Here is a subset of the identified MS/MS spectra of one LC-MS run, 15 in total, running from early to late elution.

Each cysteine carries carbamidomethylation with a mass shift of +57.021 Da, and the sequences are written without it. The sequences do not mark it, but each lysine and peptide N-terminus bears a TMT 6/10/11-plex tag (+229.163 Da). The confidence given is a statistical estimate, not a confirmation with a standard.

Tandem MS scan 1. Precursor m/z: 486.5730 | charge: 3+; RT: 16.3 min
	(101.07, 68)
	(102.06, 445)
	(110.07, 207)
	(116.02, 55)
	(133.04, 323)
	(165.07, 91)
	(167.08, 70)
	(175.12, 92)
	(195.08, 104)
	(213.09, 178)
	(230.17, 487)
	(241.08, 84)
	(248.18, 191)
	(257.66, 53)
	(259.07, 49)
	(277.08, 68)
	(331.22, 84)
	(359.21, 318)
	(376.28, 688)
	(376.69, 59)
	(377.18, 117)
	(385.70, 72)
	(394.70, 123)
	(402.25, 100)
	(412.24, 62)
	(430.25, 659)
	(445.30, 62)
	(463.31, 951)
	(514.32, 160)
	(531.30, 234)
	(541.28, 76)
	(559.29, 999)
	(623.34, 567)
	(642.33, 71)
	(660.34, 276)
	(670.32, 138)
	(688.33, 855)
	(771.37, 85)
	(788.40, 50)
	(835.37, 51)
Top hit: EAEEM[Oxidation]CSK [very high]
Chemical formula: C53[13C]8H102N12[15N]2O22S2 | Theoretical neutral mass: 1456.6944 Da
Assigned peaks: b3 (559.29) | y2 (463.31) | b4 (688.33) | y1 (376.28) | b2 (430.25) | y3 (623.34) | cleaved tag (230.17) | imm. E (102.06) | imm. C(cam) (133.04) | b1 (359.21) | a4 (660.34) | a3 (531.30) | b4-H2O (670.32) | a2 (402.25) | b5-CH4SO (771.37) | a1 (331.22) | b3-H2O (541.28) | int. EM[Oxidation] (277.08) | b2-H2O (412.24) | y2-H2O (445.30) | b5 (835.37) | int. EM[Oxidation]-H2O (259.07)

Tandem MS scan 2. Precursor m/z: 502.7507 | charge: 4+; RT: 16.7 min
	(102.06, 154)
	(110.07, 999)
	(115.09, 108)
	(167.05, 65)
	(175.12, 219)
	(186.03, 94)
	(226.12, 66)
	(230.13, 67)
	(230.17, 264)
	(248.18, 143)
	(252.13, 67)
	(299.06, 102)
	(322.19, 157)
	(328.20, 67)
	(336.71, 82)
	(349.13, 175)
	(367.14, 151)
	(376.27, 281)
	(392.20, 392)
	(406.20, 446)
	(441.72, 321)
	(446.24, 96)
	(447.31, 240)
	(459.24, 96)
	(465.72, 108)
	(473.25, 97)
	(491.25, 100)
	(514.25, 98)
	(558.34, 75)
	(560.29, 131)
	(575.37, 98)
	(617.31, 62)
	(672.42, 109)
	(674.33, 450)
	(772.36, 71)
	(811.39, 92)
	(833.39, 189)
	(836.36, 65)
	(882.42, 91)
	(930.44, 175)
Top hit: NESGGHAVPPGSETHFR [very high]
Chemical formula: C83[13C]4H131N26[15N]O28 | Theoretical neutral mass: 2006.9761 Da | Species: Homo sapiens
Assigned peaks: imm. H (110.07) | b5 (674.33) | b6++ (406.20) | b7++ (441.72) | cleaved tag (230.17) | y1 (175.12) | y7 (833.39) | y8 (930.44) | y2 (322.19) | imm. E (102.06) | b3 (560.29) | y8++ (465.72) | b8++ (491.25) | y9++ (514.25) | b2 (473.25) | y3 (459.24) | b6 (811.39) | b7 (882.42) | int. PPG (252.13) | y3++ (230.13) | b4 (617.31)

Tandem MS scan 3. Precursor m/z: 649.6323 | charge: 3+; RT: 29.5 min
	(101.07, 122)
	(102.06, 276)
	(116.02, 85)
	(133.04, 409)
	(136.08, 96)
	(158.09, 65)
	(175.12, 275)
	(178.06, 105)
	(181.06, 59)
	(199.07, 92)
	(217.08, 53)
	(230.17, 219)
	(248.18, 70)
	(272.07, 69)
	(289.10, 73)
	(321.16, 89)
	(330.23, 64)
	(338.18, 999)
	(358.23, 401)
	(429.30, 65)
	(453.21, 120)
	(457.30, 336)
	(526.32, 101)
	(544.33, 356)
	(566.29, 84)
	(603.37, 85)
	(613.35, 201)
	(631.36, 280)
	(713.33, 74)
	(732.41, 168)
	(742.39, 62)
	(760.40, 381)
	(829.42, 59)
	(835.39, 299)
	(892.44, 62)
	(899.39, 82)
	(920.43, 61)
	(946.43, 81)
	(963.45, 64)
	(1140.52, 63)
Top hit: QVSSECQGEM[Oxidation]LDYR [very high]
Chemical formula: C76[13C]4H128N21[15N]O30S2 | Theoretical neutral mass: 1945.8713 Da | Species: Homo sapiens
Assigned peaks: y2 (338.18) | imm. C(cam) (133.04) | b1 (358.23) | b5 (760.40) | b3 (544.33) | b2 (457.30) | y7-CH4SO (835.39) | b4 (631.36) | imm. E (102.06) | y1 (175.12) | cleaved tag (230.17) | b4-H2O (613.35) | a5 (732.41) | imm. Q (101.07) | y3 (453.21) | b3-H2O (526.32) | imm. Y (136.08) | int. SE-H2O (199.07) | y2-NH3 (321.16) | a4 (603.37) | y4 (566.29) | y7 (899.39) | y5 (713.33) | int. CQ (289.10) | y1-NH3 (158.09) | a2 (429.30) | a1 (330.23) | y8-CH4SO (963.45) | b5-H2O (742.39) | a6 (892.44) | b6 (920.43) | int. SE (217.08)

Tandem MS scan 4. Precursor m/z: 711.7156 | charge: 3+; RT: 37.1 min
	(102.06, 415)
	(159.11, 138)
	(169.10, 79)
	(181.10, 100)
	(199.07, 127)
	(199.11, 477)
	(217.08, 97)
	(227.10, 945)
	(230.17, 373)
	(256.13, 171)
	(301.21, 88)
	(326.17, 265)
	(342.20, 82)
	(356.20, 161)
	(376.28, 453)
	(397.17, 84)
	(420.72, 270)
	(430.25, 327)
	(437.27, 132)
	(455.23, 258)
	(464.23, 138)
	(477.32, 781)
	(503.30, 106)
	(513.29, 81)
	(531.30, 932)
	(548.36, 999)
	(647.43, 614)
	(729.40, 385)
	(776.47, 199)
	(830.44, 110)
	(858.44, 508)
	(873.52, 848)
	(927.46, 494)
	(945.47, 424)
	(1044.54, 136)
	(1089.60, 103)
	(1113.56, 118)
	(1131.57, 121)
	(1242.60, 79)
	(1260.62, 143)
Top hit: AETPTESVSEPEVATK [very high]
Chemical formula: C86[13C]8H155N19[15N]2O34 | Theoretical neutral mass: 2132.1254 Da | Species: Homo sapiens
Assigned peaks: y3 (548.36) | int. EP (227.10) | b3 (531.30) | y6 (873.52) | y2 (477.32) | y4 (647.43) | b6 (858.44) | b7-H2O (927.46) | int. TP (199.11) | y1 (376.28) | b7 (945.47) | imm. E (102.06) | b5 (729.40) | cleaved tag (230.17) | b2 (430.25) | int. PEV (326.17) | y5 (776.47) | b10 (1260.62) | b8 (1044.54) | y6++ (437.27) | int. ES-H2O (199.07) | b9 (1131.57) | b9-H2O (1113.56) | a6 (830.44) | a3 (503.30) | y8 (1089.60) | int. TP-H2O (181.10) | int. ES (217.08) | b1 (301.21) | b3-H2O (513.29) | b10-H2O (1242.60)

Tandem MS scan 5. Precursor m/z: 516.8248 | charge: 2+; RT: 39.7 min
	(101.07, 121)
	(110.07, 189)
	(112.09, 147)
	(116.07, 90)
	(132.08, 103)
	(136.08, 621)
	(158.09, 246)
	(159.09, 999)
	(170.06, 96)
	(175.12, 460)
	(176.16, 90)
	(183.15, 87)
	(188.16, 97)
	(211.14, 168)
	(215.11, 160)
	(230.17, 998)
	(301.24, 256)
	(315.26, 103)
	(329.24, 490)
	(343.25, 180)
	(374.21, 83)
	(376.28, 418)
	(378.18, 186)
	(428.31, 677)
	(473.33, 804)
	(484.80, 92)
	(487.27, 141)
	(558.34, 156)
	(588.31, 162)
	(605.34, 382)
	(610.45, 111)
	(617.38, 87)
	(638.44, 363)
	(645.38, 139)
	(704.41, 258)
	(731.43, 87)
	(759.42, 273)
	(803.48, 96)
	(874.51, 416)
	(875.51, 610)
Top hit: VVPLYGR [very high]
Chemical formula: C46[13C]4H82N11[15N]O11 | Theoretical neutral mass: 1031.6331 Da | Species: Homo sapiens
Assigned peaks: cleaved tag (230.17) | b2 (428.31) | imm. Y (136.08) | b1 (329.24) | y1 (175.12) | y5 (605.34) | b4 (638.44) | y6 (704.41) | a1 (301.24) | y1-NH3 (158.09) | y3-NH3 (378.18) | y5-NH3 (588.31) | y2-NH3 (215.11) | imm. R-NH3 (112.09) | a4 (610.45) | int. PLY (374.21)

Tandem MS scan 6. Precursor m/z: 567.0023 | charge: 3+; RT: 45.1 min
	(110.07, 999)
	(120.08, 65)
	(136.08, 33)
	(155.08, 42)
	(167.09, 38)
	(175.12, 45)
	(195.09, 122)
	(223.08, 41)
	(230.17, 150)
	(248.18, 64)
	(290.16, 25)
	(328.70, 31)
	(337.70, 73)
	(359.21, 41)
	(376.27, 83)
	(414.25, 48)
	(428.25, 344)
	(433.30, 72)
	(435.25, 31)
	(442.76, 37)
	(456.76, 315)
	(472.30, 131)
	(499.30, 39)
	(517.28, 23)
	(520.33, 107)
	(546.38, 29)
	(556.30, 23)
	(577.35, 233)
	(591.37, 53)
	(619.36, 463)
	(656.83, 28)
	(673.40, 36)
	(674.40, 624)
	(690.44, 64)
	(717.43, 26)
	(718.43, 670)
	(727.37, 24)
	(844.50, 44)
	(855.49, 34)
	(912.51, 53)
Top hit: ELFVHGLPGSGK [very high]
Chemical formula: C73[13C]8H129N17[15N]2O20 | Theoretical neutral mass: 1697.9870 Da
Assigned peaks: imm. H (110.07) | b4 (718.43) | y5 (674.40) | b3 (619.36) | b5++ (428.25) | b6++ (456.76) | y4 (577.35) | cleaved tag (230.17) | b2 (472.30) | int. HG (195.09) | y3 (520.33) | y1 (376.27) | y5++ (337.70) | y2 (433.30) | imm. F (120.08) | a4 (690.44) | b6 (912.51) | a3 (591.37) | y7 (844.50) | int. PG (155.08) | b1 (359.21) | int. HG-CO (167.09) | b5 (855.49) | y5-H2O++ (328.70)

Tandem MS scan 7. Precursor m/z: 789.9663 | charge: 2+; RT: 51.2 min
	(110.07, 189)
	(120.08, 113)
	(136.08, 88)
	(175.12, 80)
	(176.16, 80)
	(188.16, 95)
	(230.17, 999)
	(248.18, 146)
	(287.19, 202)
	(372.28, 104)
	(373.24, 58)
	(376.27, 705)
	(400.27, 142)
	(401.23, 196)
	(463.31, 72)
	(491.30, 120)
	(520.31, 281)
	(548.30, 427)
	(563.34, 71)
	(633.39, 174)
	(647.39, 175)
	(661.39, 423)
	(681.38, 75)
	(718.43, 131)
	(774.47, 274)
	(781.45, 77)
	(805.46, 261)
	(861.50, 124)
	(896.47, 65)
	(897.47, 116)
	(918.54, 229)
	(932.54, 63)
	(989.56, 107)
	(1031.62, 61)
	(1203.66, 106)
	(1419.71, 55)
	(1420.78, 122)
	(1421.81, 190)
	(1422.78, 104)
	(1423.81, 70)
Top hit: GNFILSAGVDK [very high]
Chemical formula: C66[13C]8H121N15[15N]2O20 | Theoretical neutral mass: 1577.9183 Da | Species: Homo sapiens
Assigned peaks: cleaved tag (230.17) | y1 (376.27) | b3 (548.30) | b4 (661.39) | a3 (520.31) | b5 (774.47) | y6 (805.46) | y7 (918.54) | b1 (287.19) | b2 (401.23) | y4 (647.39) | a4 (633.39) | y5 (718.43) | b6 (861.50) | y2 (491.30) | imm. F (120.08) | b8 (989.56) | b10 (1203.66) | p-NH3++ (781.45) | b7 (932.54) | y8 (1031.62) | a2 (373.24)

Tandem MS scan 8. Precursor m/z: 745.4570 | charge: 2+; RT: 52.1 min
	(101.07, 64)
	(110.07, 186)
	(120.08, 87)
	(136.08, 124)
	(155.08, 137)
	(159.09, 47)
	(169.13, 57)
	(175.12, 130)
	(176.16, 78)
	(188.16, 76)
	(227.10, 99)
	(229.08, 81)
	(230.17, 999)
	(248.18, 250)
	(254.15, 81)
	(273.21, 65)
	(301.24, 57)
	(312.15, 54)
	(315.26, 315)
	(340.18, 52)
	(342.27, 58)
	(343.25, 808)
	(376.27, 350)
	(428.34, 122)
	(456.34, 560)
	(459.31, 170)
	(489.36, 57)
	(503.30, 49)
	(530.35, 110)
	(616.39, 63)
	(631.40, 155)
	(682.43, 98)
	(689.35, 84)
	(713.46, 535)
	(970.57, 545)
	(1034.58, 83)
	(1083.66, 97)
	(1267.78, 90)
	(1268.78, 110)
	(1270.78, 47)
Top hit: IIPEITAM[Oxidation]K [very high]
Chemical formula: C62[13C]8H122N12[15N]2O18S | Theoretical neutral mass: 1488.8991 Da | Species: Homo sapiens
Assigned peaks: cleaved tag (230.17) | b1 (343.25) | b2 (456.34) | y7-CH4SO (970.57) | p-CH4SO++ (713.46) | y1 (376.27) | a1 (315.26) | y2-CH4SO (459.31) | y4-CH4SO (631.40) | a2 (428.34) | y3-CH4SO (530.35) | b4 (682.43) | y8-CH4SO (1083.66) | y7 (1034.58) | int. IPE (340.18)

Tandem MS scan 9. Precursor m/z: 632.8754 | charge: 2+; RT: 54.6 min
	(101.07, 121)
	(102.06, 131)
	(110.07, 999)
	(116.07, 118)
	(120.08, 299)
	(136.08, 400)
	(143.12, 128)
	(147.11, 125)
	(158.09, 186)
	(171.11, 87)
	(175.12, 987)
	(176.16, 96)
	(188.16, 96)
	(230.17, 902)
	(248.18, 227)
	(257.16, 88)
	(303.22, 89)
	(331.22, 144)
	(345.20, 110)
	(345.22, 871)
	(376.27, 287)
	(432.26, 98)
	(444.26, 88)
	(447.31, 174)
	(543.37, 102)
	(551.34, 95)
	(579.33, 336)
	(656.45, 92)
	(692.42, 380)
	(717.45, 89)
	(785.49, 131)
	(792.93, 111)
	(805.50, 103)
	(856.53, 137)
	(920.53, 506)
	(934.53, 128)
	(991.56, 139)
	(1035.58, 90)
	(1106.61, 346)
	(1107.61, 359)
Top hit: TTFLLDAVR [very high]
Chemical formula: C55[13C]4H98N13[15N]O16 | Theoretical neutral mass: 1263.7390 Da | Species: Homo sapiens
Assigned peaks: y1 (175.12) | cleaved tag (230.17) | y3 (345.22) | b6 (920.53) | b4 (692.42) | b3 (579.33) | imm. F (120.08) | y1-NH3 (158.09) | b1 (331.22) | b7 (991.56) | int. AV-CO (143.12) | y8 (934.53) | b5 (805.50) | b2 (432.26) | a3 (551.34) | a1 (303.22) | y2-NH3 (257.16) | int. AV (171.11)

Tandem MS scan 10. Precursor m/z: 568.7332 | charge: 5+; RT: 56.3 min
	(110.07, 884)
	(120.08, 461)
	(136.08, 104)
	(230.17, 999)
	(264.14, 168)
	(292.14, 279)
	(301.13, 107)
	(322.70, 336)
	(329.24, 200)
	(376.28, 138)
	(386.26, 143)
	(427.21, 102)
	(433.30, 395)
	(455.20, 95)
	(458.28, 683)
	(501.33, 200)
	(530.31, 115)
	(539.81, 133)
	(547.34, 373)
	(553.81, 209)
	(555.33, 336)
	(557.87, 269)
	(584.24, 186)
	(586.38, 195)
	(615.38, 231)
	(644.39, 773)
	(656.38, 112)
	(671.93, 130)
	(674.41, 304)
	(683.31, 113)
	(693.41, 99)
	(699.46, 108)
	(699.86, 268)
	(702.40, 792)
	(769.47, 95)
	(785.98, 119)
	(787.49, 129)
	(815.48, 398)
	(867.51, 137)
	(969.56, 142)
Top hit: VEPFLPGHYEVLDLKPNGK [very high]
Chemical formula: C125[13C]12H214N27[15N]3O34 | Theoretical neutral mass: 2838.6252 Da | Species: Homo sapiens
Assigned peaks: cleaved tag (230.17) | imm. H (110.07) | b4 (702.40) | y4 (644.39) | b2 (458.28) | imm. F (120.08) | b5 (815.48) | y2 (433.30) | y3 (547.34) | y4++ (322.70) | b3 (555.33) | a4 (674.41) | int. PGH (292.14) | y6++ (557.87) | b10++ (699.86) | y7++ (615.38) | b8++ (553.81) | y5++ (501.33) | b1 (329.24) | int. DLK (586.38) | int. PGHYE (584.24) | b7 (969.56) | y1 (376.28) | y11++ (867.51) | y8++ (671.93) | a5 (787.49) | y10++ (785.98) | y3-NH3 (530.31) | int. PGHYEV (683.31) | int. LDLK (699.46) | int. HY (301.13) | imm. Y (136.08) | int. PGHY (455.20)

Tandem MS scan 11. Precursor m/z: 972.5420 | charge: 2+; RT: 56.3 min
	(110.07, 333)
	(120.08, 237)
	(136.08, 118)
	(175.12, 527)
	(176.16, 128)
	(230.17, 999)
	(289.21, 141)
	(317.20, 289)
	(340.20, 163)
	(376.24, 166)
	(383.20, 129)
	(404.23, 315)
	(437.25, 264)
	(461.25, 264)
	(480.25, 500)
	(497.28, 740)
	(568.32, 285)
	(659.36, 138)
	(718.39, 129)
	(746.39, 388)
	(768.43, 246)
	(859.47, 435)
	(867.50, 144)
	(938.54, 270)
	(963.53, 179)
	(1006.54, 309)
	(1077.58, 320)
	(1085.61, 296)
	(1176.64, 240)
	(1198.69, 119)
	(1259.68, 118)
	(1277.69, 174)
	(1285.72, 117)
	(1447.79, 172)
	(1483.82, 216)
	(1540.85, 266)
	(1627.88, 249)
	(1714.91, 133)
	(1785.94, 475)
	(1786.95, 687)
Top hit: SSGPTSLFAVTVAPPGAR [very high]
Chemical formula: C84[13C]4H143N22[15N]O26 | Theoretical neutral mass: 1943.0679 Da | Species: Homo sapiens
Assigned peaks: cleaved tag (230.17) | y5 (497.28) | y1 (175.12) | y5-NH3 (480.25) | b7 (859.47) | b6 (746.39) | b9 (1077.58) | b2 (404.23) | b8 (1006.54) | y11 (1085.61) | b1 (317.20) | y6 (568.32) | y10 (938.54) | y16 (1540.85) | b3 (461.25) | y17 (1627.88) | y8 (768.43) | b10 (1176.64) | imm. F (120.08) | y15 (1483.82) | p-H2O++ (963.53) | b11 (1277.69) | b13 (1447.79) | a2 (376.24) | y9 (867.50) | a1 (289.21) | b5 (659.36) | a6 (718.39) | y4-NH3 (383.20) | y12 (1198.69) | b11-H2O (1259.68) | y13 (1285.72)

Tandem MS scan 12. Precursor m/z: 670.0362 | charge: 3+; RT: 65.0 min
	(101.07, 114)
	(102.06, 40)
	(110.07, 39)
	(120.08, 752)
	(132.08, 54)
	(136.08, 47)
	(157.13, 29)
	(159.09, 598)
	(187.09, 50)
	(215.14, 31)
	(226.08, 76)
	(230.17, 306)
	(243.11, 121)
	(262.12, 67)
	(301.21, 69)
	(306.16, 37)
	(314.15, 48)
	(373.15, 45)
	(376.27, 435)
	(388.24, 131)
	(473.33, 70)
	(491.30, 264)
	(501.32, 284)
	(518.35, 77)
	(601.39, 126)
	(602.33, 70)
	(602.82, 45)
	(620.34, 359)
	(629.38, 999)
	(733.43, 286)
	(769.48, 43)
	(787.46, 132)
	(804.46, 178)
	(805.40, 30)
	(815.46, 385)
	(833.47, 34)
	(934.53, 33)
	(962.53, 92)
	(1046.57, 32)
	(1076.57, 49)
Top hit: ASLQWFNQALEDK [very high]
Chemical formula: C86[13C]8H144N20[15N]2O26 | Theoretical neutral mass: 2007.0831 Da
Assigned peaks: b4 (629.38) | imm. F (120.08) | imm. W (159.09) | y1 (376.27) | b5 (815.46) | y3 (620.34) | cleaved tag (230.17) | y4 (733.43) | b3 (501.32) | y2 (491.30) | y5 (804.46) | a5 (787.46) | b2 (388.24) | a4 (601.39) | int. NQ (243.11) | imm. Q (101.07) | b6 (962.53) | y3-H2O (602.33) | a3 (473.33) | b1 (301.21) | int. FN (262.12) | b7 (1076.57) | int. NQA (314.15) | imm. E (102.06) | a6 (934.53) | y7 (1046.57)

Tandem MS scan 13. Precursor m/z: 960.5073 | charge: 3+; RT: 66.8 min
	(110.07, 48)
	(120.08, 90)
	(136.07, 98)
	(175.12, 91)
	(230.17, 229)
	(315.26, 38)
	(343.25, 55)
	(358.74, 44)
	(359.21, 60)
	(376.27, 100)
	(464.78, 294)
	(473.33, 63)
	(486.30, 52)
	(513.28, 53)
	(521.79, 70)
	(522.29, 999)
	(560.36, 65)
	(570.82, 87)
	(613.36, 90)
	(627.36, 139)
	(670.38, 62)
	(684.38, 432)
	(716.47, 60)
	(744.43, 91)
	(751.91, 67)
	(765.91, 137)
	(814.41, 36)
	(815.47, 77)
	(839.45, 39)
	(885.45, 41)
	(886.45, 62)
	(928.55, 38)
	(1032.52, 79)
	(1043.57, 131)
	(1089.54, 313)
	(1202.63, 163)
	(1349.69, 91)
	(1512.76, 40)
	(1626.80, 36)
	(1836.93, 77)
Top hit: EKPDDPLNYFLGGCAGGLTLGAR [very high]
Chemical formula: C122[13C]8H205N31[15N]2O38S | Theoretical neutral mass: 2878.5053 Da | Species: Homo sapiens
Assigned peaks: b5++ (522.29) | b8++ (684.38) | y12 (1089.54) | b4++ (464.78) | cleaved tag (230.17) | y13 (1202.63) | b7++ (627.36) | b9++ (765.91) | b5 (1043.57) | imm. Y (136.07) | y14 (1349.69) | y1 (175.12) | y8 (744.43) | y6-NH3 (613.36) | imm. F (120.08) | b6++ (570.82) | y11 (1032.52) | y18 (1836.93) | y9 (815.47) | y7-NH3 (670.38) | b1 (359.21) | b2 (716.47) | b5-H2O++ (513.28) | b2++ (358.74) | y15 (1512.76) | b10++ (839.45) | b4 (928.55) | y16 (1626.80)

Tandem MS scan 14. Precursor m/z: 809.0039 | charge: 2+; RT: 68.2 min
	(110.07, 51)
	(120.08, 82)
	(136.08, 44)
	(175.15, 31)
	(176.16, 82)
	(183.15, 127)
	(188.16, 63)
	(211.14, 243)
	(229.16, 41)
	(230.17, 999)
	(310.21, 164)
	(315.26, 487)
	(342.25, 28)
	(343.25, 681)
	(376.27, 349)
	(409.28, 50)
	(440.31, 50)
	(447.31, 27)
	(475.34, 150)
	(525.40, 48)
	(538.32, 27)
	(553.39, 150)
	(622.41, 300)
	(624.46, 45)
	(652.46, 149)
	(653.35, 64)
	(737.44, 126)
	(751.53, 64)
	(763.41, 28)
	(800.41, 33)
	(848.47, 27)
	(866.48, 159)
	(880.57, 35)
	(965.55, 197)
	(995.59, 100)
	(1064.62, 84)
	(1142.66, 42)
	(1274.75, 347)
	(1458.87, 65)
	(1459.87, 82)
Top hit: LPLVVEDFVK [very high]
Chemical formula: C72[13C]8H131N13[15N]2O19 | Theoretical neutral mass: 1615.9955 Da | Species: Homo sapiens
Assigned peaks: cleaved tag (230.17) | b1 (343.25) | a1 (315.26) | y1 (376.27) | y9 (1274.75) | y3 (622.41) | int. PL (211.14) | y6 (965.55) | int. PLV (310.21) | y5 (866.48) | y2 (475.34) | b3 (553.39) | b4 (652.46) | int. PL-CO (183.15) | y4 (737.44) | b7 (995.59) | y7 (1064.62) | imm. F (120.08) | b5 (751.53) | int. PLVVED (653.35) | int. PLVV (409.28) | b2 (440.31) | a3 (525.40) | a4 (624.46) | b8 (1142.66) | b6 (880.57) | y5-H2O (848.47) | int. PLVVE (538.32)

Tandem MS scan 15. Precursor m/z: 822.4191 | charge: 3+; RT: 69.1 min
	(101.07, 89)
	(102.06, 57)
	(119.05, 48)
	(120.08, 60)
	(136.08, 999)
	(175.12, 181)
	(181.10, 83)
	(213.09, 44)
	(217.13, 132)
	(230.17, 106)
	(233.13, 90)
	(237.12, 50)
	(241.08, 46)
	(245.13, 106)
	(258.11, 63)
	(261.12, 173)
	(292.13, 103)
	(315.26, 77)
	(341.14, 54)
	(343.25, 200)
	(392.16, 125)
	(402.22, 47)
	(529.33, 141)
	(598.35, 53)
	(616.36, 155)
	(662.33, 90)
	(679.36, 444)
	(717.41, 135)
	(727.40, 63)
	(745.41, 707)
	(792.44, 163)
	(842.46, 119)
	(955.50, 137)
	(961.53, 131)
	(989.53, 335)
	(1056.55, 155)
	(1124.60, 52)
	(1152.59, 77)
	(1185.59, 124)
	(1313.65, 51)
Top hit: IWSEPFYQETYLPYMIR [very high]
Chemical formula: C116[13C]4H170N23[15N]O30S | Theoretical neutral mass: 2464.2340 Da | Species: Homo sapiens
Assigned peaks: imm. Y (136.08) | b4 (745.41) | y5 (679.36) | b6 (989.53) | b1 (343.25) | y1 (175.12) | int. PY (261.12) | y6 (792.44) | b3 (616.36) | y8 (1056.55) | b2 (529.33) | y7 (955.50) | a4 (717.41) | int. PF-CO (217.13) | a6 (961.53) | int. PYM (392.16) | y9 (1185.59) | b5 (842.46) | cleaved tag (230.17) | int. PF (245.13) | int. YQ (292.13) | y5-NH3 (662.33) | int. PY-CO (233.13) | imm. Q (101.07) | b7 (1152.59) | a1 (315.26) | b4-H2O (727.40) | int. QE (258.11) | imm. F (120.08) | imm. E (102.06) | b3-H2O (598.35) | a7 (1124.60) | y10 (1313.65) | y3-NH3 (402.22)

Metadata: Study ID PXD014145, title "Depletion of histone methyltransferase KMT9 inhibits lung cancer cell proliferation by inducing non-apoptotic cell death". The sample analysed here came from Homo sapiens. The sample: strain: A549; material: cells; time: 3 days after transfection; medium: DMEM with 10% fetal calf serum; mixed conditions: siControl and siKMT9alpha knock-down, 4 replicates each. Protein digestion was performed with trypsin. Mass spectrometer Q Exactive, fragmentation HCD.